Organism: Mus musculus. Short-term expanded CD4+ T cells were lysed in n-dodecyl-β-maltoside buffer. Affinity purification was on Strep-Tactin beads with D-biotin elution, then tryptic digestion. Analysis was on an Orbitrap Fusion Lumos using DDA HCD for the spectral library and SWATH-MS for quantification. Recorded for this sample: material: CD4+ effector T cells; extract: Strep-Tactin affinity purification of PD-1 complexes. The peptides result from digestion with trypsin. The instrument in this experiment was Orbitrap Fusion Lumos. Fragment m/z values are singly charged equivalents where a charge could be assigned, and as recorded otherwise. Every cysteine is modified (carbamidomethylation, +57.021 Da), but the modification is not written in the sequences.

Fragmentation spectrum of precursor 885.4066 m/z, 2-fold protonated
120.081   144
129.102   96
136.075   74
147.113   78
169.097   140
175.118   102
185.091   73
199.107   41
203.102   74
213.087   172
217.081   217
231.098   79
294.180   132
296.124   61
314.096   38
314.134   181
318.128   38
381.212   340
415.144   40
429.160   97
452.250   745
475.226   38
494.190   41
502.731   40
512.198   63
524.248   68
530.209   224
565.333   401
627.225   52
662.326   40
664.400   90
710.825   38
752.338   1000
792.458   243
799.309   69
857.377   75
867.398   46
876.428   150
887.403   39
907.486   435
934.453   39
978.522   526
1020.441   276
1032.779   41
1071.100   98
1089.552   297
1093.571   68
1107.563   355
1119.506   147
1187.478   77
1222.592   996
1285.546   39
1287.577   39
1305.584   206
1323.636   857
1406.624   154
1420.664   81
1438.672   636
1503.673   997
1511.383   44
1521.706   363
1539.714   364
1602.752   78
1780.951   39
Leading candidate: ETTDTDT[Formyl]ADQVIASFK
Conf.: good, 90%
Formula: C74H116N18O32 | Precursor mass error: -0.9 ppm | Share of listed intensity explained: 64% | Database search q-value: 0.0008
Peak annotations:
* 1222.592 = y11
* 1323.636 = y12
* 452.250 = y4
* 1438.672 = y13
* 978.522 = y9
* 907.486 = y8
* 565.333 = y5
* 1539.714 = y14
* 1521.706 = y14-H2O
* 1107.563 = y10
* 381.212 = y3
* 1089.552 = y10-H2O
* 792.458 = y7
* 530.209 = b5-H2O
* 217.081 = TD internal
* 314.134 = b3-H2O
* 213.087 = b2-H2O
* 120.081 = imm. F
* 294.180 = y2
* 429.160 = b4-H2O
* 129.102 = y1-H2O
* 664.400 = y6
* 1420.664 = y13-H2O
* 231.098 = b2
* 147.113 = y1
* 203.102 = a2
* 662.326 = y12 2+
* 318.128 = TTD internal
* 710.825 = y13-H2O 2+